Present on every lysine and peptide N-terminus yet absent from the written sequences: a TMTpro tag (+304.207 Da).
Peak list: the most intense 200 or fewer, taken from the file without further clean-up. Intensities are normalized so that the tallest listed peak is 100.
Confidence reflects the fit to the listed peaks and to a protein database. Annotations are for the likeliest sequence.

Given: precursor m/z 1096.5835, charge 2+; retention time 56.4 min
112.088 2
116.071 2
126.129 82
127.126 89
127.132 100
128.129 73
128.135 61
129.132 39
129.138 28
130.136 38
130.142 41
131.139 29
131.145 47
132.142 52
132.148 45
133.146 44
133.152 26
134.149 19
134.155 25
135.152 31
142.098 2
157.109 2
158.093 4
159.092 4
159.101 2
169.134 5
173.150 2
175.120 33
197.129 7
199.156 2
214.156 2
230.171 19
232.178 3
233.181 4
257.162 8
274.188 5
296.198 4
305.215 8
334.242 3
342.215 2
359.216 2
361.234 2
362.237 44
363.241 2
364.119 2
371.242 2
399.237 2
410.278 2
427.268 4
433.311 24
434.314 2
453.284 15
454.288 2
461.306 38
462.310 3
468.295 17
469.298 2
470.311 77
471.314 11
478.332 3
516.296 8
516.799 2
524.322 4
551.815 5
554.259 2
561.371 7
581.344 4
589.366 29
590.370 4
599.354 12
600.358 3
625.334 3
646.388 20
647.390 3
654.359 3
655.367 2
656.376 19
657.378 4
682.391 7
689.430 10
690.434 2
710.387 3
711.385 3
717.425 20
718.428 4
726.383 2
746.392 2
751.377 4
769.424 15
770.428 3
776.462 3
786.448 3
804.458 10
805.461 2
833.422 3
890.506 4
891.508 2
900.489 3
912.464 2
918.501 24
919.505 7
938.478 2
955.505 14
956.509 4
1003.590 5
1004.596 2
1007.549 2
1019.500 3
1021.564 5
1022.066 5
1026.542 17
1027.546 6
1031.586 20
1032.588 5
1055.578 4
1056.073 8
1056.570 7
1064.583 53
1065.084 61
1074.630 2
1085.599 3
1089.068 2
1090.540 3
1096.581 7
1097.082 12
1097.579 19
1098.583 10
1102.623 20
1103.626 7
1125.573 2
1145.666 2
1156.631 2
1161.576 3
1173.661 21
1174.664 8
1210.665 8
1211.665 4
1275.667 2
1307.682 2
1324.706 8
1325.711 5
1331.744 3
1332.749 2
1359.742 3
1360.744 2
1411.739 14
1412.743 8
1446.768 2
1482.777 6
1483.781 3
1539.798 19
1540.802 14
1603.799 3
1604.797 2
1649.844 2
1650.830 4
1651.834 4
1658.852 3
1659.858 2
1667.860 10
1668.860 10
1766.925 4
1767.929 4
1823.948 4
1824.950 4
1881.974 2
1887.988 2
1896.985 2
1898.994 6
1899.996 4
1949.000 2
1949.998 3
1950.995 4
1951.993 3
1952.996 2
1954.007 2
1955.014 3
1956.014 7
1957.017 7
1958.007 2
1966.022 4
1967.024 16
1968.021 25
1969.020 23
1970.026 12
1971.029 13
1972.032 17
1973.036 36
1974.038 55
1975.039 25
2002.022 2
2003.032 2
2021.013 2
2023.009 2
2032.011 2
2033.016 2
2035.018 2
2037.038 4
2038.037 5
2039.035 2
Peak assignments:
- y(1)+ +R, 175.12
- y(2)+ +V, 274.19
- y(4)+ +PV, 470.31
- y(5)+ +E, 599.35
- y(6)+ +M(+15.99), 746.39
- y(7)+ +S, 833.42
- y(8)+ +W, 1019.50
- y(9)+ +A, 1090.54
- y(10)+ +A, 1161.58
- y(15)+, 1603.80
- b(1)+ +G, 362.24
- b(2)+ +V, 461.31
- b(3)+ +Q, 589.37
- b(4)+ +G, 646.39
- b(5)+ +A, 717.43
- b(6)+ +S, 804.46
- b(7)+ +N, 918.50
- b(8)+ +L, 1031.59
- b(9)+ +A, 1102.62
- b(10)+ +A, 1173.66
- b(11)+ +W, 1359.74
- b(12)+ +S, 1446.77
- y(1)-H2O+, 157.11
- y(1)-NH3+, 158.09
- y(2)-NH3+, 257.16
- y(4)-NH3+, 453.28
- y(5)-H2O+, 581.34
- y(6)-CH4SO+, 682.39
- y(7)-CH4SO+, 769.42
- y(8)-CH4SO+, 955.51
- y(9)-CH4SO+, 1026.54
- y(10)-CH4SO+, 1097.58
- y(11)-CH4SO+, 1210.67
- y(12)-CH4SO+, 1324.71
- y(13)-CH4SO+, 1411.74
- y(14)-CH4SO+, 1482.78
- y(15)-CH4SO+, 1539.80
- y(16)-CH4SO+, 1667.86
- y(17)-CH4SO+, 1766.93
- b(6)-H2O+, 786.45
- b(7)-H2O+, 900.49
- b(9)-NH3+, 1085.60
- b(10)-NH3+, 1156.63
- b(14)-CH4SO+, 1658.85
- a(1)+, 334.24
- a(2)+, 433.31
- a(3)+, 561.37
- a(5)+, 689.43
- a(6)+, 776.46
- a(7)+, 890.51
- a(8)+, 1003.59
- a(9)+, 1074.63
- a(10)+, 1145.67
- a(11)+, 1331.74
- parent-CH4SO++, 1064.58
- parent++, 1096.58
- int. PV-CO, 169.13
- int. PV, 197.13
- int. PVV, 296.20
- int. SM(+15.99)E, 364.12
- imm(R-NH3), 112.09
- imm(W), 159.09
- whole tag, 305.22
- tag reporter, 126.13
- tag reporter, 127.13
- tag reporter, 127.13
- tag reporter, 128.13
- tag reporter, 128.14
- tag reporter, 129.13
- tag reporter, 129.14
- tag reporter, 130.14
- tag reporter, 130.14
- tag reporter, 131.14
- tag reporter, 131.15
- tag reporter, 132.14
- tag reporter, 132.15
- tag reporter, 133.15
- tag reporter, 133.15
- tag reporter, 134.15
- tag reporter, 134.16
- tag reporter, 135.15
- b(1)+ iso1, 363.24
- a(2)+ iso1, 434.31
- y(4)-NH3+ iso1, 454.29
- b(2)+ iso1, 462.31
- y(4)+ iso1, 471.31
- b(3)+ iso1, 590.37
- y(5)+ iso1, 600.36
- b(4)+ iso1, 647.39
- a(5)+ iso1, 690.43
- b(5)+ iso1, 718.43
- y(7)-CH4SO+ iso1, 770.43
- b(6)+ iso1, 805.46
- a(7)+ iso1, 891.51
- b(7)+ iso1, 919.51
- y(8)-CH4SO+ iso1, 956.51
- a(8)+ iso1, 1004.60
- y(9)-CH4SO+ iso1, 1027.55
- b(8)+ iso1, 1032.59
- parent-CH4SO++ iso1, 1065.08
- parent++ iso1, 1097.08
- y(10)-CH4SO+ iso1, 1098.58
- b(9)+ iso1, 1103.63
- b(10)+ iso1, 1174.66
- y(11)-CH4SO+ iso1, 1211.67
- y(12)-CH4SO+ iso1, 1325.71
- a(11)+ iso1, 1332.75
- b(11)+ iso1, 1360.74
- y(13)-CH4SO+ iso1, 1412.74
- y(14)-CH4SO+ iso1, 1483.78
- y(15)-CH4SO+ iso1, 1540.80
- y(15)+ iso1, 1604.80
- b(14)-CH4SO+ iso1, 1659.86
- y(16)-CH4SO+ iso1, 1668.86
- y(17)-CH4SO+ iso1, 1767.93
Assignment: GVQGASNLAAWSM(+15.99)EPVVR (confidence 99%)
Formula: C89[13C]7H155N25[15N]2O29S; Calculated mass: 2191.1380 Da; Error: +6.6 ppm; Intensity explained: 79%; Cleavages seen: 16 of 17; Organism: Mus musculus; Neutral mass: 2191.152 Da; Residues whose order the peaks leave open: P15-V16

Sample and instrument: The specimen is from Mus musculus. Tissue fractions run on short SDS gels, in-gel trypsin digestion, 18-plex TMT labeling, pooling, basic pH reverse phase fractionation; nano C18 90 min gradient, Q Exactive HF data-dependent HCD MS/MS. Sample details: run type: fraction series; material: white adipose tissue; fraction: basic pH reverse phase fraction 34. Digested with trypsin. Fragment spectra were generated by HCD and measured on Q Exactive HF.